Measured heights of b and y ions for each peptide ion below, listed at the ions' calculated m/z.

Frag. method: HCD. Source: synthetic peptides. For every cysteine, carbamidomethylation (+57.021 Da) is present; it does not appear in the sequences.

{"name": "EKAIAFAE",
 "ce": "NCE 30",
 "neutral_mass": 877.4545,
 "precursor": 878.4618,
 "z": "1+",
 "data": [[219.098, 180, "y2"], [258.145, 519, "b2"], [329.182, 999, "b3"], [366.166, 150, "y3"], [442.266, 549, "b4"], [513.303, 509, "b5"], [621.324, 130, "y6"], [660.372, 410, "b6"], [731.409, 350, "b7"]]}

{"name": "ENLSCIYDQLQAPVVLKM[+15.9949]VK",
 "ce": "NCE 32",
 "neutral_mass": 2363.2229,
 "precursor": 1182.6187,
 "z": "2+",
 "data": [[244.093, 340, "b2"], [357.177, 260, "b3"], [393.217, 390, "y3"], [444.209, 180, "b4"], [521.312, 300, "y4"], [604.240, 280, "b5"], [634.396, 420, "y5"], [717.324, 300, "b6"], [733.464, 260, "y6"], [880.387, 200, "b7"], [881.003, 100, "y15++"], [929.585, 999, "y8"], [995.414, 120, "b8"], [1000.622, 709, "y9"], [1004.534, 190, "y17++"], [1123.472, 180, "b9"], [1128.681, 430, "y10"], [1236.557, 170, "b10"], [1241.765, 320, "y11"], [1369.824, 310, "y12"], [1484.850, 490, "y13"], [1647.914, 470, "y14"]]}

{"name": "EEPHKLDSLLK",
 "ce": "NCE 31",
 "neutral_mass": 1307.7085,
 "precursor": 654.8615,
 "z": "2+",
 "data": [[147.113, 170, "y1"], [259.092, 80, "b2"], [260.197, 120, "y2"], [460.313, 120, "y4"], [477.293, 200, "y8++"], [493.204, 30, "b4"], [525.819, 999, "y9++"], [575.340, 60, "y5"], [590.340, 10, "y10++"], [621.299, 30, "b5"], [688.424, 140, "y6"], [816.519, 230, "y7"], [849.410, 40, "b7"], [953.578, 70, "y8"], [1049.526, 50, "b9"], [1050.631, 120, "y9"], [1162.610, 50, "b10"]]}

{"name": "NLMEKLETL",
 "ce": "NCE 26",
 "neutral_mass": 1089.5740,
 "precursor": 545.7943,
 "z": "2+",
 "data": [[132.102, 170, "y1"], [228.134, 420, "b2"], [233.150, 180, "y2"], [359.175, 110, "b3"], [432.231, 30, "y7++"], [475.276, 10, "y4"], [488.217, 30, "b4"], [488.773, 30, "y8++"], [603.371, 80, "y5"], [729.396, 40, "b6"], [732.414, 340, "y6"], [858.439, 190, "b7"], [863.454, 999, "y7"], [959.487, 100, "b8"], [976.538, 20, "y8"]]}

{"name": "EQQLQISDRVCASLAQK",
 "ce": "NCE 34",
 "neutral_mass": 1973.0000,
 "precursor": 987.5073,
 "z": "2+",
 "data": [[147.113, 759, "y1"], [258.108, 759, "b2"], [275.171, 599, "y2"], [346.208, 999, "y3"], [386.167, 899, "b3"], [459.293, 320, "y4"], [499.251, 360, "b4"], [546.325, 400, "y5"], [617.362, 220, "y6"], [627.310, 320, "b5"], [858.957, 240, "y15++"], [876.461, 240, "y8"], [914.455, 180, "b16++"], [1032.562, 679, "y9"], [1098.554, 240, "b9"], [1147.589, 220, "y10"], [1234.621, 999, "y11"], [1347.705, 679, "y12"], [1357.653, 180, "b11"], [1428.690, 200, "b12"], [1475.763, 500, "y13"], [1515.722, 400, "b13"], [1588.848, 400, "y14"], [1628.806, 280, "b14"], [1699.843, 719, "b15"]]}

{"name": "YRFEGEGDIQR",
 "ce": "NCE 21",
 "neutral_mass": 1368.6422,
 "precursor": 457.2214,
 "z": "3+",
 "data": [[175.119, 83, "y1"], [208.634, 83, "y3++"], [266.148, 42, "y4++"], [294.659, 208, "y5++"], [298.645, 83, "b4++"], [303.178, 500, "y2"], [320.172, 125, "b2"], [327.156, 83, "b5++"], [391.677, 208, "b6++"], [416.262, 500, "y3"], [420.188, 42, "b7++"], [467.240, 42, "b3"], [477.701, 83, "b8++"], [531.289, 333, "y4"], [588.310, 999, "y5"], [596.283, 333, "b4"], [653.304, 416, "b5"], [717.353, 42, "y6"], [774.374, 83, "y7"], [782.347, 333, "b6"], [839.368, 83, "b7"], [954.395, 166, "b8"]]}

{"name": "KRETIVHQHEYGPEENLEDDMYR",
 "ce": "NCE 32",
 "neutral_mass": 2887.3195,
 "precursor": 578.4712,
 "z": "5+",
 "data": [[175.119, 446, "y1"], [338.182, 270, "y2"], [350.142, 27, "y5++"], [420.227, 40, "b10+++"], [432.756, 81, "b7++"], [469.223, 405, "y3"], [474.581, 40, "b11+++"], [493.588, 446, "b12+++"], [496.785, 27, "b8++"], [525.939, 230, "b13+++"], [565.315, 189, "b9++"], [568.953, 526, "b14+++"], [584.250, 338, "y4"], [611.967, 419, "b15+++"], [628.378, 40, "b5"], [629.836, 338, "b10++"], [649.982, 283, "b16+++"], [687.676, 40, "b17+++"], [699.277, 904, "y5"], [711.368, 270, "b11++"], [727.446, 54, "b6"], [739.879, 999, "b12++"], [788.405, 54, "b13++"], [828.319, 446, "y6"], [852.926, 351, "b14++"], [917.448, 230, "b15++"], [974.469, 149, "b16++"]]}

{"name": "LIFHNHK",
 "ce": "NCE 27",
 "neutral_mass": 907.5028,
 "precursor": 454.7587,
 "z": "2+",
 "data": [[147.113, 190, "y1"], [227.175, 260, "b2"], [268.140, 20, "y4++"], [284.172, 60, "y2"], [341.675, 370, "y5++"], [381.706, 30, "b6++"], [398.215, 380, "y3"], [535.274, 200, "y4"], [682.342, 999, "y5"], [762.405, 30, "b6"], [795.426, 120, "y6"]]}

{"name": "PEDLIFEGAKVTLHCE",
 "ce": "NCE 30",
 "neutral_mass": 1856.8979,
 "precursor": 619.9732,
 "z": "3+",
 "data": [[148.060, 262, "y1"], [227.103, 571, "b2"], [308.091, 999, "y2"], [342.130, 642, "b3"], [443.726, 119, "y7++"], [445.150, 476, "y3"], [455.214, 476, "b4"], [479.245, 48, "y8++"], [507.755, 309, "y9++"], [558.234, 95, "y4"], [568.298, 333, "b5"], [572.277, 119, "y10++"], [600.319, 71, "b11++"], [645.811, 404, "y11++"], [650.843, 24, "b12++"], [659.282, 309, "y5"], [715.366, 95, "b6"], [758.350, 333, "y6"], [758.895, 190, "y13++"], [775.914, 166, "b14++"], [816.409, 761, "y14++"], [844.409, 48, "b7"], [880.930, 619, "y15++"], [886.445, 166, "y7"], [901.430, 71, "b8"], [957.482, 71, "y8"], [972.467, 48, "b9"], [1014.504, 238, "y9"], [1143.546, 166, "y10"], [1290.615, 214, "y11"], [1403.699, 48, "y12"]]}